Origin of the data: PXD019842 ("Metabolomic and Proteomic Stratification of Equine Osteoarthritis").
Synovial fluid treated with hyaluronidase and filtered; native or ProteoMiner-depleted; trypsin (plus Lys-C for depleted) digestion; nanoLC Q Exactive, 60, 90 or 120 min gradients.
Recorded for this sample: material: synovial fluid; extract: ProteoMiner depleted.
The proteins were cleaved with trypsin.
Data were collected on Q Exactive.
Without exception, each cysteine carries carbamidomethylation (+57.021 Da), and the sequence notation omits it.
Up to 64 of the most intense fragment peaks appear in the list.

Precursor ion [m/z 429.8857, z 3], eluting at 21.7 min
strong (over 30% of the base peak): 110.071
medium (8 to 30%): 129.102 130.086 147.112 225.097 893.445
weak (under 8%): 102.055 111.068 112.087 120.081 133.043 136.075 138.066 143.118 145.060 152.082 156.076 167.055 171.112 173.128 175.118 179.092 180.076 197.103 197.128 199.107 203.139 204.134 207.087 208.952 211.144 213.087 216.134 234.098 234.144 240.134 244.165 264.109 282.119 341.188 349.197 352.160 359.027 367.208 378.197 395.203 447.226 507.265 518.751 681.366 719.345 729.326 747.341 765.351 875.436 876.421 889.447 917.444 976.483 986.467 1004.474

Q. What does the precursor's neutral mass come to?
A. It is 1286.635 Da, since (m/z − 1.00728) × 3 gives that value.

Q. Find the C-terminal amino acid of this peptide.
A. K, lysine.

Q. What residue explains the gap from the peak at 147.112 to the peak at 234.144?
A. Here the gap is 87.032, a match for serine (S) with its residue mass of 87.032.

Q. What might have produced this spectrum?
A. HSGIPDRFSGSK - confident, 99%

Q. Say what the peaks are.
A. 110.071 = imm H, 112.087 = imm R-NH3, 120.081 = imm F, 129.102 = y1-H2O, 130.086 = y1-NH3, 143.118 = internal GI-CO, 145.060 = internal SG, 147.112 = y1, 171.112 = internal GI, 197.103 = a2, 207.087 = b2-H2O, 211.144 = internal IP, 213.087 = internal PD, 216.134 = y2-H2O, 225.097 = b2, 234.144 = y2, 264.109 = b3-H2O, 282.119 = b3, 341.188 = y6++, 367.208 = a4, 378.197 = y4, 395.203 = b4, 447.226 = y8++, 518.751 = b10-H2O++, 681.366 = y6, 875.436 = y8-H2O, 876.421 = y8-NH3, 893.445 = y8